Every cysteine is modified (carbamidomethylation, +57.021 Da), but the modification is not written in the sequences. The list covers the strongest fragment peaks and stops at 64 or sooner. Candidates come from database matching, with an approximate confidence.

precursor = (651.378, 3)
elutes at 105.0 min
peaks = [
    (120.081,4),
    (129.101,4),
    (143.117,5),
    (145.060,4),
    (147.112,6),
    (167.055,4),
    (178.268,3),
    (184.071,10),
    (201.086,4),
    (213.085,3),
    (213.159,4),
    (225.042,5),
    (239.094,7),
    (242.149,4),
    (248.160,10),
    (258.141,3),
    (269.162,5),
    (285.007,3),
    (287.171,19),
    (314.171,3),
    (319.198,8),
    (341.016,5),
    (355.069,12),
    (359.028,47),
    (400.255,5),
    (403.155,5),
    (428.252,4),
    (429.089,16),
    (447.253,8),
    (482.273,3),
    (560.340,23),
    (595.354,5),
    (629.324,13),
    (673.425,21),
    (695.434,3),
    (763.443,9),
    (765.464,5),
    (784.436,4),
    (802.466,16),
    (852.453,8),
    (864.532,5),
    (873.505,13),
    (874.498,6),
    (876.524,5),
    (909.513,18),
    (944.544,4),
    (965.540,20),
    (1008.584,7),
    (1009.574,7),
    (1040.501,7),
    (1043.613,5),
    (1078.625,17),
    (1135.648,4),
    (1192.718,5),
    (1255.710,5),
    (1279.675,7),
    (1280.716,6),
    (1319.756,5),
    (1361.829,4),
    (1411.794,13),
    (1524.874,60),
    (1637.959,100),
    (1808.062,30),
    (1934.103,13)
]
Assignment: GSGLILRPDVAAEIIQATK
ID confidence: 99%
Lower-ranked matches: -
Modifications: none
Elemental formula: C86H150N24O27
Calculated monoisotopic mass: 1951.1102 Da
From protein: Probable tRNA-dihydrouridine synthase (dus, P67716)
Taxon: Staphylococcus aureus
Observed mass: 1951.112 Da
Order not fixed by the main ion series: G1-S2, G3-L4, R7-D9
Ions assigned: [(1637.959, "y15+"), (1524.874, "y14+"), (1808.062, "y17+"), (560.340, "y5+"), (673.425, "y6+"), (909.513, "b9+"), (802.466, "y7+"), (1411.794, "y13+"), (873.505, "y8+"), (184.071, "b3-H2O+"), (248.160, "y2+"), (319.198, "y3+"), (447.253, "y4+"), (1008.584, "b10+"), (147.112, "y1+"), (1043.613, "y10+"), (400.255, "a5+"), (944.544, "y9+"), (129.101, "y1-H2O+"), (428.252, "b5+"), (242.149, "internal-IQ"), (145.060, "b2+"), (201.086, "internal-AE"), (482.273, "internal-LRPD"), (314.171, "internal-AEI")]

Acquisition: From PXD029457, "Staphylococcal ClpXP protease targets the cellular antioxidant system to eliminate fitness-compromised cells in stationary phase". Origin (species): Staphylococcus aureus. The peptides result from digestion with trypsin. The measurements were made on Orbitrap Fusion Lumos.